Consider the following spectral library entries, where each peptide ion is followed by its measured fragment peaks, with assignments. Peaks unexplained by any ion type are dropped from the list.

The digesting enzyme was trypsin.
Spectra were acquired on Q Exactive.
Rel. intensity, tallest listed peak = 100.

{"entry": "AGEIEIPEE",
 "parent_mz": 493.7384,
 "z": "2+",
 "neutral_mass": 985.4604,
 "peakList": {"374.156": [100, "y3"], "258.108": [66, "b3"], "259.091": [55, "y2-18"], "148.060": [49, "y1"], "130.050": [38, "y1-18"], "129.066": [30, "b2"], "356.145": [23, "y3-18"], "500.235": [23, "b5"], "371.193": [20, "b4"], "300.155": [18, "internal GEI"], "343.199": [14, "a4"], "277.102": [14, "y2"], "472.241": [11, "a5"], "482.226": [10, "b5-18"], "429.198": [10, "internal GEIE"], "487.240": [8, "y4"], "230.112": [7, "a3"], "353.184": [5, "b4-18"], "340.188": [4, "internal EIP"], "356.221": [4, "internal IEI"]}}
Conf.: firm, 99%

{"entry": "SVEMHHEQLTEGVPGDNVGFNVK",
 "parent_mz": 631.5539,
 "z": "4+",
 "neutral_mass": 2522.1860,
 "peakList": {"564.314": [100, "y5"], "270.108": [60, "internal PGD"], "159.113": [58, "a2"], "384.151": [52, "internal PGDN"], "489.709": [43, "b8^2+"], "288.119": [36, "internal TEG"], "129.102": [34, "y1-18"], "689.806": [32, "b12^2+"], "319.140": [32, "internal GFN"], "587.768": [31, "b10-18^2+"], "187.108": [28, "b2"], "523.767": [27, "y10^2+"], "978.407": [26, "b8"], "949.473": [22, "y9"], "1091.492": [20, "b9"], "546.247": [20, "b9^2+"], "147.113": [19, "y1"], "155.082": [19, "internal PG"], "360.224": [18, "y3"], "186.124": [17, "internal NV-28"], "120.081": [17, "imm(F)"], "850.350": [17, "b7"], "663.383": [15, "y6"], "246.181": [14, "y2"], "681.296": [14, "b12-17^2+"], "932.440": [14, "y9-17"], "316.150": [13, "b3"], "515.257": [13, "y10-17^2+"], "721.308": [13, "b6"], "418.208": [12, "internal NVGF"], "130.086": [12, "y1-17"], "507.294": [12, "y4"], "201.123": [12, "internal VE-28"], "596.770": [11, "b10^2+"], "229.118": [11, "internal VE"], "777.432": [11, "y7"], "205.097": [11, "internal GF"], "483.219": [11, "internal PGDNV"], "680.799": [11, "b12-18^2+"], "1046.527": [10, "y10"], "584.250": [10, "b5"], "343.198": [10, "y3-17"], "215.139": [10, "internal LT"], "231.097": [10, "internal TE"], "1378.603": [10, "b12"], "262.119": [9, "internal FN"], "177.102": [9, "internal GF-28"], "652.291": [9, "b11-18^2+"], "187.072": [9, "internal EG"], "127.087": [8, "internal PG-28"], "661.296": [7, "b11^2+"], "214.119": [7, "internal NV"], "401.204": [6, "internal LTEG"], "892.455": [6, "y8"], "230.077": [6, "internal DN"], "693.316": [6, "a6"], "1029.500": [6, "y10-17"], "556.258": [6, "a5"], "275.125": [5, "internal HH"], "169.097": [5, "b2-18"], "187.144": [5, "internal LT-28"], "203.102": [5, "internal TE-28"], "1477.677": [5, "b13"], "287.099": [5, "internal GDN"], "395.168": [5, "internal HEQ"], "197.128": [4, "internal VP"]}}
Conf.: firm, 99%